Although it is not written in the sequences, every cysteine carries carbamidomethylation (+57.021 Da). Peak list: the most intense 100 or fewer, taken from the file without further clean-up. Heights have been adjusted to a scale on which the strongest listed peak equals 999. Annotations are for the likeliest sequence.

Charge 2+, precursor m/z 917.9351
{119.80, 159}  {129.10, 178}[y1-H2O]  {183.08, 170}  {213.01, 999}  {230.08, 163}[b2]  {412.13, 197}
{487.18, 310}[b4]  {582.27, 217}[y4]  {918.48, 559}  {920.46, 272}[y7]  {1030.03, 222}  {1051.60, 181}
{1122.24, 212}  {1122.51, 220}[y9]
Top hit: NDQELISDPLQQCFK
Confidence: 90%
Modifications: only the fixed ones; Chemical formula: C78H123N21O28S; Calculated monoisotopic mass: 1833.8567 Da; Mass error: -0.6 ppm; Observed mass: 1833.856 Da; Order not fixed by the main ion series: N1-D2, Q3-E4, S7-D8, P9-Q11, Q12-K15

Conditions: Sample source (organism): Homo sapiens. Sample conditions: material: nuclear extract; genotype: doxycycline-inducible 3xFlag-VCX3A; extract: anti-Flag immunoprecipitate. Digestion of the proteins employed trypsin. How were the spectra acquired? On Q Exactive HF, using HCD.